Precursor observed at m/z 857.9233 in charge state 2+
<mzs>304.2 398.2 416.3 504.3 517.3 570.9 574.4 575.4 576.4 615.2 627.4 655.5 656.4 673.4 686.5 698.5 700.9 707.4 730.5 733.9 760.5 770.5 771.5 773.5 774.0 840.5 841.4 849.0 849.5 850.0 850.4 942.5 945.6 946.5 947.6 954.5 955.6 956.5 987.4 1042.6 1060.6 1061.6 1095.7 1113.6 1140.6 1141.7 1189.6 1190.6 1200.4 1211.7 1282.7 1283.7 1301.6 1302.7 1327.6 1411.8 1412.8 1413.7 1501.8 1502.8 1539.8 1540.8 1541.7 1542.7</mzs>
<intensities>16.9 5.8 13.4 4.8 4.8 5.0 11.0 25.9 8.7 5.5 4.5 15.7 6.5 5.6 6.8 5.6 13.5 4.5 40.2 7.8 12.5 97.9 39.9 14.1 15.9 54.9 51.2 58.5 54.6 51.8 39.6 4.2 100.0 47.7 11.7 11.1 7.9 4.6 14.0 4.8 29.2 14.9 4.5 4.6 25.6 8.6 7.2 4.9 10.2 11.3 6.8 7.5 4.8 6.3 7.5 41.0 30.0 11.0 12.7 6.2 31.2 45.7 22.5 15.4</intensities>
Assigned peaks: 304.2 = y(2), 504.3 = y(4), 575.4 = y(5), 945.6 = y(8), 1060.6 = y(9), 1189.6 = y(10), 1302.7 = y(11), 1501.8 = y(13), 655.5 = b(6), 770.5 = b(7), 1140.6 = b(10), 570.9 = b(10)^2+, 1211.7 = b(11), 1282.7 = b(12), 1411.8 = b(13), 1540.8 = b(14), 416.3 = y(3)-NH3, 686.5 = y(6)-H2O, 1042.6 = y(9)-H2O, 627.4 = a(6), 849.0 = parent-H2O^2+, 576.4 = y(5) isotope, 656.4 = b(6) isotope, 771.5 = b(7) isotope, 946.5 = y(8) isotope, 1061.6 = y(9) isotope, 1141.7 = b(10) isotope, 1190.6 = y(10) isotope, 1412.8 = b(13) isotope, 1502.8 = y(13) isotope, 1541.7 = b(14) isotope
Suggested sequence: GRAQLEDLQEAAEER (99%)
Chemical formula: C69H115N23O28; Precursor error: +2.2 ppm; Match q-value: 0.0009; Protein: YtxH domain-containing protein (BAE27_05645, A0A1E7YVF9); Location: 40-54; Species: Acidithiobacillus caldus; Precursor neutral mass: 1713.832 Da; Residues the ladder does not order: G1-R2, A3-Q4, L8-E10

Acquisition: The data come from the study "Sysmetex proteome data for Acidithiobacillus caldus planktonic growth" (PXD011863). Organism(s): Acidithiobacillus caldus. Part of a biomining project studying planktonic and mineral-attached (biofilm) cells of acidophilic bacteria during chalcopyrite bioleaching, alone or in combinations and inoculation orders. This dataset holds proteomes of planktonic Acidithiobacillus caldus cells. Sample details: material: planktonic cells. Digestion protease: trypsin. Instrument used: LTQ Orbitrap Elite. Fragment m/z values are accurate only to about 0.5.